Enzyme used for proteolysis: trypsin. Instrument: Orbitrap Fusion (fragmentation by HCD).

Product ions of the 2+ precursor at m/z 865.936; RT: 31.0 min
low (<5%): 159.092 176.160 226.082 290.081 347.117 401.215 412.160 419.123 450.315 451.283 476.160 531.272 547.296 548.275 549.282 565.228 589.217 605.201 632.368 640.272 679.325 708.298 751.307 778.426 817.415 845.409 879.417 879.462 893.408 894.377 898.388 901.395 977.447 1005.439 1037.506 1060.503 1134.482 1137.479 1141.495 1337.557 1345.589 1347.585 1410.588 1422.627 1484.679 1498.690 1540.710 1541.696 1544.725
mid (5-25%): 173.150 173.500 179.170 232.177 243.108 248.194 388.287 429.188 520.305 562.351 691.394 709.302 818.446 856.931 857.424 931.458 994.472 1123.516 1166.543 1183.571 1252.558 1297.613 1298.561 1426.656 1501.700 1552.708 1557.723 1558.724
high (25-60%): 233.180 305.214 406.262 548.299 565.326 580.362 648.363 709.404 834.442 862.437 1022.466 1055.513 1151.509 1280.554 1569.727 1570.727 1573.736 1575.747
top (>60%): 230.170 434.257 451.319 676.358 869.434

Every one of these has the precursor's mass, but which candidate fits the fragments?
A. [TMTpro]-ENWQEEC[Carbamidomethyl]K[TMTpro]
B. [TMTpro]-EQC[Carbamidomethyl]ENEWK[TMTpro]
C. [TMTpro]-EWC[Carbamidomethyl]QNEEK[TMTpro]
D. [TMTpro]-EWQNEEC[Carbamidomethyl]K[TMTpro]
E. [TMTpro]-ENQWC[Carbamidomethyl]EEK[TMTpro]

Which one? E, [TMTpro]-ENQWC[Carbamidomethyl]EEK[TMTpro]. b and y ions matched in the spectrum: 8 for A, 4 for B, 8 for C, 6 for D and 14 for E.

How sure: 0.99
Labelled peaks: {"W immonium": 159.092, "int(NQ)": 243.108, "int(C[Carbamidomethyl]E)": 290.081, "cleaved tag": 305.214, "int(WC[Carbamidomethyl])": 347.117, "a1": 406.262, "int(C[Carbamidomethyl]EE)": 419.123, "int(NQW)": 429.188, "b1": 434.257, "y1": 451.319, "int(WC[Carbamidomethyl]E)": 476.160, "a2": 520.305, "b2-17": 531.272, "b2": 548.299, "y2-18": 562.351, "y2": 580.362, "int(NQWC[Carbamidomethyl])": 589.217, "int(WC[Carbamidomethyl]EE)": 605.201, "a3": 648.363, "b3": 676.358, "y3-18": 691.394, "y3": 709.404, "a4": 834.442, "b4-17": 845.409, "prec-18^2+": 856.931, "prec-17^2+": 857.424, "b4": 862.437, "y4": 869.434, "a5": 994.472, "b5-17": 1005.439, "b5": 1022.466, "y5-18": 1037.506, "y5": 1055.513, "a6": 1123.516, "b6-17": 1134.482, "b6": 1151.509, "y6-17": 1166.543, "y6": 1183.571, "a7": 1252.558, "b7": 1280.554, "y7": 1297.613}